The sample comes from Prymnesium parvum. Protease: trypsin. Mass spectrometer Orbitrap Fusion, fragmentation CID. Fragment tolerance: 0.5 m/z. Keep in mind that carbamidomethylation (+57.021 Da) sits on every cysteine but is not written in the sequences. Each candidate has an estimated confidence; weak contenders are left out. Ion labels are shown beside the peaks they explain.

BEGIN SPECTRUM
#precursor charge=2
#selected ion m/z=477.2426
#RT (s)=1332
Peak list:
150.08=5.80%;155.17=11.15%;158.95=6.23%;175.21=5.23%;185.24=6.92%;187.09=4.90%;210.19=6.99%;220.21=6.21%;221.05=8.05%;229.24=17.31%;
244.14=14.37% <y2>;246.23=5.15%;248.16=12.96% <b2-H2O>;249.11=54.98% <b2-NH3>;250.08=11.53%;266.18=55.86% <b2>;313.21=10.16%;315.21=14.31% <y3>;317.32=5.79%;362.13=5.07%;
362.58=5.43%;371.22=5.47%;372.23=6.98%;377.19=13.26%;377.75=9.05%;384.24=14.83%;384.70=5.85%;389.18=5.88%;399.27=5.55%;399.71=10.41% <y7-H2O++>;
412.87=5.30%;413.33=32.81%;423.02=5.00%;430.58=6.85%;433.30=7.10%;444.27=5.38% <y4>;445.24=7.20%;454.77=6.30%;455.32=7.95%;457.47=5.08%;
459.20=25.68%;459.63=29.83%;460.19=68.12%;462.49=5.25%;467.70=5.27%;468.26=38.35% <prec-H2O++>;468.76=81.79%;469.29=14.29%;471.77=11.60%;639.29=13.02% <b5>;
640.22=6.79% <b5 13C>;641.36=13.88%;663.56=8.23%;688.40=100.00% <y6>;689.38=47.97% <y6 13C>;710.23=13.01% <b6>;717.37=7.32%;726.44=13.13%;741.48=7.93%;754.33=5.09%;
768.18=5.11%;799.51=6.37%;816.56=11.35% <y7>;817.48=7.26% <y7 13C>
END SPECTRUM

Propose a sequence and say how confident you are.
HQPFEAPK
Confidence in the match: 99%

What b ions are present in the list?
b2, b5 and b6.